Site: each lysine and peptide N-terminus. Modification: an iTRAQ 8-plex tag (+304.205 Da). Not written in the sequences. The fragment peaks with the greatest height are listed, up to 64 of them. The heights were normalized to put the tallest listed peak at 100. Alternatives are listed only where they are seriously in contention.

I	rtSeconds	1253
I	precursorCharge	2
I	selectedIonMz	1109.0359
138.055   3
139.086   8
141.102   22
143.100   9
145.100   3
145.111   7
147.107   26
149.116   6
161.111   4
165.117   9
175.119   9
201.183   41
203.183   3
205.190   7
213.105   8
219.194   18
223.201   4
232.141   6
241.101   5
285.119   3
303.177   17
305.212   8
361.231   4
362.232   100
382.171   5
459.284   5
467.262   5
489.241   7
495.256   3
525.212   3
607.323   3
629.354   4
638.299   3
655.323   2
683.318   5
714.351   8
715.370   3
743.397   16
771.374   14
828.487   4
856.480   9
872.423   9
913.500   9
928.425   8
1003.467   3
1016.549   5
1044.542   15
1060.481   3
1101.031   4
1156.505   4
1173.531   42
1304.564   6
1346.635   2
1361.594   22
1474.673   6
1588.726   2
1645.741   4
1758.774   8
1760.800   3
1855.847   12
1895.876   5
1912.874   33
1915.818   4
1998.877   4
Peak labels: 175.119 (y1); 232.141 (y2); 303.177 (y3); 489.241 (y5); 714.351 (y7); 771.374 (y8); 872.423 (y9); 1173.531 (y12); 1304.564 (y13); 1361.594 (y14); 1474.673 (y15); 1588.726 (y16); 1645.741 (y17); 1758.774 (y18); 1855.847 (y19); 928.425 (y19++); 362.232 (b1); 459.284 (b2); 629.354 (b4); 743.397 (b5); 856.480 (b6); 913.500 (b7); 1044.542 (b8); 1156.505 (y12-NH3); 828.487 (a6); 1016.549 (a8); 285.119 (internal P[Oxidation]GN); 382.171 (internal PP[Oxidation]GN); 495.256 (internal PP[Oxidation]GNI); 305.212 (cleaved tag)
Hits:
* GPP[Oxidation]GNIGMPGM[Oxidation]TGPQGEAGR	tentative, 55%
* GPP[Oxidation]GNIGMP[Oxidation]GMTGPQGEAGR	tentative, 45%
Positional isomers that this scan does not fully resolve.
Taxon: Acanthochromis polyacanthus

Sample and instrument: Source species: Acanthochromis polyacanthus. Sample conditions: material: whole brain; time: juvenile, 5 weeks old; extract: protein, tryptic peptides, SCX fractionated; mixed channels: control and elevated CO2 (short-term, long-term, inter-generational) for sensitive and tolerant parental phenotypes. Digested with trypsin. For these measurements the instrument was Q Exactive HF.